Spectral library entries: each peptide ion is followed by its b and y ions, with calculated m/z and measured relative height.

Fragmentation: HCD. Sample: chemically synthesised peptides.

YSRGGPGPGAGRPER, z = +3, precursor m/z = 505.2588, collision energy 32
x 670.329; y 100; ann b(14)++ | x 175.119; y 60; ann y(1) | x 675.321; y 52; ann b(7) | x 554.286; y 51; ann y(12)++ | x 557.281; y 25; ann b(12)++
x 401.214; y 23; ann y(3) | x 632.337; y 14; ann y(13)++ | x 497.265; y 13; ann y(10)++ | x 675.853; y 11; ann y(14)++ | x 415.201; y 10; ann b(9)++
x 407.204; y 9; ann b(3) | x 525.776; y 9; ann y(11)++ | x 386.690; y 8; ann b(8)++ | x 420.228; y 8; ann y(8)++ | x 521.247; y 7; ann b(5)
x 251.103; y 6; ann b(2)

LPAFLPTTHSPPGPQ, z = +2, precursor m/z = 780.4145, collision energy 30
x 495.256; y 100; ann y(5) | x 1018.495; y 70; ann y(10) | x 429.250; y 56; ann b(4) | x 244.129; y 23; ann y(2) | x 147.076; y 22; ann y(1)
x 398.203; y 20; ann y(4) | x 542.334; y 18; ann b(5) | x 282.181; y 17; ann b(3) | x 211.144; y 14; ann b(2) | x 582.288; y 12; ann y(6)
x 1131.579; y 12; ann y(11) | x 1065.573; y 11; ann b(10) | x 723.872; y 10; ann y(14)++ | x 1278.648; y 6; ann y(12) | x 1349.685; y 6; ann y(13)
x 301.151; y 4; ann y(3) | x 1316.700; y 4; ann b(13) | x 509.751; y 3; ann y(10)++ | x 658.854; y 3; ann b(13)++ | x 719.347; y 3; ann y(7)
x 921.442; y 3; ann y(9) | x 978.541; y 3; ann b(9) | x 581.816; y 2; ann b(11)++ | x 820.395; y 2; ann y(8) | x 1162.625; y 2; ann b(11)
x 533.290; y 1; ann b(10)++ | x 566.293; y 1; ann y(11)++ | x 1446.738; y 1; ann y(14)

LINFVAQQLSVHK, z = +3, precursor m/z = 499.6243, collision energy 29
x 635.849; y 100; ann y(11)++ | x 910.510; y 44; ann y(8) | x 227.175; y 39; ann b(2) | x 147.113; y 26; ann y(1) | x 505.293; y 26; ann y(9)++
x 578.827; y 26; ann y(10)++ | x 692.391; y 24; ann y(12)++ | x 470.272; y 21; ann y(4) | x 1009.579; y 19; ann y(9) | x 455.759; y 16; ann y(8)++
x 583.356; y 16; ann y(5) | x 711.415; y 14; ann y(6) | x 284.172; y 13; ann y(2) | x 839.473; y 12; ann y(7) | x 341.218; y 9; ann b(3)
x 488.287; y 8; ann b(4) | x 587.355; y 6; ann b(5) | x 383.240; y 5; ann y(3) | x 420.240; y 3; ann y(7)++ | x 675.880; y 3; ann b(12)++

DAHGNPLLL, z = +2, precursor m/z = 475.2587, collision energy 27
x 705.331; y 100; ann b(7) | x 495.195; y 52; ann b(5) | x 245.186; y 43; ann y(2) | x 296.627; y 41; ann b(6)++ | x 592.247; y 30; ann b(6)
x 353.169; y 28; ann b(7)++ | x 818.416; y 26; ann b(8) | x 132.102; y 23; ann y(1) | x 409.711; y 12; ann b(8)++ | x 324.130; y 3; ann b(3)
x 381.152; y 3; ann b(4) | x 455.323; y 2; ann y(4)